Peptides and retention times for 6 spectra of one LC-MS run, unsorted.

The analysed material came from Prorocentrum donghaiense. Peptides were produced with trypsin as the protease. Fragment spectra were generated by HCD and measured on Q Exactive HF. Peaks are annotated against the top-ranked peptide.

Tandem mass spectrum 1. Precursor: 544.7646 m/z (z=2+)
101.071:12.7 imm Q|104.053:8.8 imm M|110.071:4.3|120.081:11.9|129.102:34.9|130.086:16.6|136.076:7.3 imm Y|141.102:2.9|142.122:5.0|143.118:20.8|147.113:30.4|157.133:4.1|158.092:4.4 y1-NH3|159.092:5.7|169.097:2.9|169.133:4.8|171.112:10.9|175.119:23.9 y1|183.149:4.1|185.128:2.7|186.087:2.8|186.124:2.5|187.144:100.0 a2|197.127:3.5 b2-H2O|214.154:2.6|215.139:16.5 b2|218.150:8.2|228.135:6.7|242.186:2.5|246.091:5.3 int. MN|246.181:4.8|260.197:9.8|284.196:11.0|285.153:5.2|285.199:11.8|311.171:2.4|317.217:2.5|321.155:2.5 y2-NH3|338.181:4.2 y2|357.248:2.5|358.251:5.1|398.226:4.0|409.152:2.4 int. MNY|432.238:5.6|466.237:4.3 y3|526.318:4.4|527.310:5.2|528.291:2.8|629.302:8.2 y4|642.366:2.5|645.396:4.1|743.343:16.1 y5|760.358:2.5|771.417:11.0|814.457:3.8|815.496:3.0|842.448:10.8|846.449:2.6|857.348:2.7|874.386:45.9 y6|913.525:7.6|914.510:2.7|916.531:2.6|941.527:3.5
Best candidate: TIMNYQYR [0.99]
Retention time: 26.0 min

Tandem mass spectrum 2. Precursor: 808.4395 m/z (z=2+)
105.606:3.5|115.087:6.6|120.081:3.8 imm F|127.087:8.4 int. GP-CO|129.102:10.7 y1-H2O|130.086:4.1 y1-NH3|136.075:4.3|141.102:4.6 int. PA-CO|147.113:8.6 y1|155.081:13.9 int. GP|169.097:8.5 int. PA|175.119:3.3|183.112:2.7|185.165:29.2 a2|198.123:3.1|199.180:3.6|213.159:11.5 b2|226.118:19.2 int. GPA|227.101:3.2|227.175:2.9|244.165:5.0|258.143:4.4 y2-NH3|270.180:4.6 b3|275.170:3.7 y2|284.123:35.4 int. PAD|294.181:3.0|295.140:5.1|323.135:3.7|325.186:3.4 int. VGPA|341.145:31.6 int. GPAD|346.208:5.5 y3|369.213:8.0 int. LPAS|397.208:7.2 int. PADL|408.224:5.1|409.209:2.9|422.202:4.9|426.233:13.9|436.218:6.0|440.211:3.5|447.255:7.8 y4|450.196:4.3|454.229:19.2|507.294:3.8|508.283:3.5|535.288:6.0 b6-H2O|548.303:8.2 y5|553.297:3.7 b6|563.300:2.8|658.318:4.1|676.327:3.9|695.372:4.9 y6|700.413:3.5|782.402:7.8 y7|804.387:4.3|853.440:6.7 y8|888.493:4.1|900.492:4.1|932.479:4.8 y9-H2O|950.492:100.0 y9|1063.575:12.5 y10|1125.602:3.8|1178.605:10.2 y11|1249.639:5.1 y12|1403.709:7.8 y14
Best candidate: LVGPADLPASFTTAQK [0.99]
Retention time: 39.2 min

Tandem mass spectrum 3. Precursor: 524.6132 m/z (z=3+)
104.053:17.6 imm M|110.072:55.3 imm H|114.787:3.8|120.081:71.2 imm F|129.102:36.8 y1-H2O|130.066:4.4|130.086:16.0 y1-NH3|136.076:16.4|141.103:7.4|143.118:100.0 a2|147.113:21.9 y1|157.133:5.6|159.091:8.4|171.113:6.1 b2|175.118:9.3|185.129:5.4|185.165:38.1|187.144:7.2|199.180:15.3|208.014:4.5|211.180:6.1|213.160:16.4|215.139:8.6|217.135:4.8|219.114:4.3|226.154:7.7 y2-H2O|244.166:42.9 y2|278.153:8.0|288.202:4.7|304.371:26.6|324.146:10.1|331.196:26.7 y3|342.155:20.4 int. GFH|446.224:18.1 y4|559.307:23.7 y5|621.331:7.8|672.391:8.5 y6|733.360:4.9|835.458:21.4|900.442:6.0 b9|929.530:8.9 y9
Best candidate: GIGFHMSGILIDSPK [0.99]
Retention time: 41.2 min

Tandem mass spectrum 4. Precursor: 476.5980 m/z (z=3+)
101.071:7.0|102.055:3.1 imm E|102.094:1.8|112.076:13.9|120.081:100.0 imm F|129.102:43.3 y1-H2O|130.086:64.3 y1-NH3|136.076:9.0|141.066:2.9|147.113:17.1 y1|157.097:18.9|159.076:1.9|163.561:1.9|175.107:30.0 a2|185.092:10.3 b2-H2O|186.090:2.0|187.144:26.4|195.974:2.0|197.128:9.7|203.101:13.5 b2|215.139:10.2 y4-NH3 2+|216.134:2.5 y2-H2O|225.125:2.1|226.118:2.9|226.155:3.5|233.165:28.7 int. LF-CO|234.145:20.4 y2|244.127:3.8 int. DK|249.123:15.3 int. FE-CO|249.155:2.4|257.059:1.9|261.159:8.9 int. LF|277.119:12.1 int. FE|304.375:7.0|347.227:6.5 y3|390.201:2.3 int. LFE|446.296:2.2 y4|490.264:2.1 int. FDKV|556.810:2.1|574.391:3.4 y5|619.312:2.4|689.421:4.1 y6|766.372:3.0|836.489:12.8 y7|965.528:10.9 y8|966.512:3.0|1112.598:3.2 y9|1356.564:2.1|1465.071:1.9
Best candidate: TTLFEFDKVISK [0.99]
Retention time: 40.8 min

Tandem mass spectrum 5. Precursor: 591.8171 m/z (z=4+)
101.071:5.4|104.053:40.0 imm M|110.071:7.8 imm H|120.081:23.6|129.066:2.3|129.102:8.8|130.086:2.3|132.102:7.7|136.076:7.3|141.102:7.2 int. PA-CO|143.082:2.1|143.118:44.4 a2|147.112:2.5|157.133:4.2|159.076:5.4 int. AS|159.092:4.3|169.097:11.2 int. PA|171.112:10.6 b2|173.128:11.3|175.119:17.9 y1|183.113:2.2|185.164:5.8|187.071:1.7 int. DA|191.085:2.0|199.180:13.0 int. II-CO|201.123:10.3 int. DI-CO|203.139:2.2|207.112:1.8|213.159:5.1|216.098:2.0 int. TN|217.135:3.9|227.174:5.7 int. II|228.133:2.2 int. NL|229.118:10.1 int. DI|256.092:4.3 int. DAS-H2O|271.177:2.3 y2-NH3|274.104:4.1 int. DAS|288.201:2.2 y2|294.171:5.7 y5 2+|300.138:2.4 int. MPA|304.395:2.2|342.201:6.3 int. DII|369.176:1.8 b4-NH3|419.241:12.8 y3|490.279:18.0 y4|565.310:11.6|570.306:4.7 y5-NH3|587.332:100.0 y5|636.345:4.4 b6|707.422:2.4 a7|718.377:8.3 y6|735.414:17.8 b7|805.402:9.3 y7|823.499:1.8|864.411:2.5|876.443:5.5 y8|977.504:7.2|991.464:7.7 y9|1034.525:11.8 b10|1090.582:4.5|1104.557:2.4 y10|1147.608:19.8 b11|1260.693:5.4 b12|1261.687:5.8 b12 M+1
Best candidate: GITNLHVPSDIIIDASMPAMIR [0.99]
Retention time: 52.5 min

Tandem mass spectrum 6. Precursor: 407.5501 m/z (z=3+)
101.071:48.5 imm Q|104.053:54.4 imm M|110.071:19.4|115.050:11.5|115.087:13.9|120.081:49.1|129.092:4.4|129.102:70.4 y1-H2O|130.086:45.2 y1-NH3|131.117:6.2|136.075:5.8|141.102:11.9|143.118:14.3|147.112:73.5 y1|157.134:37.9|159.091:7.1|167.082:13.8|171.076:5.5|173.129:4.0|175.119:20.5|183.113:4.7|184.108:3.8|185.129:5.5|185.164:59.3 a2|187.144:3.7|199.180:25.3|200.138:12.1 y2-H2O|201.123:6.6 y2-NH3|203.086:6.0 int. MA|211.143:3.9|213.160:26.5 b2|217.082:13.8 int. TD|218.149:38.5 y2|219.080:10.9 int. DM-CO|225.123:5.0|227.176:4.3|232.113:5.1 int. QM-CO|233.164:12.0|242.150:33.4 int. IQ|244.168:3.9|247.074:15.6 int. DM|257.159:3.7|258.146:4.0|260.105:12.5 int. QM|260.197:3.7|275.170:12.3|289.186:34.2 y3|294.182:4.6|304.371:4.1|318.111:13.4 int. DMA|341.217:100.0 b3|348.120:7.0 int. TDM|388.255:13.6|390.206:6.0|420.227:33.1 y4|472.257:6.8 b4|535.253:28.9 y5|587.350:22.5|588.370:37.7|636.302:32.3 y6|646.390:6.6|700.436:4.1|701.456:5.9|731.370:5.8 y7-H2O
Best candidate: VIQMLTDMAAK [0.99]
Retention time: 37.1 min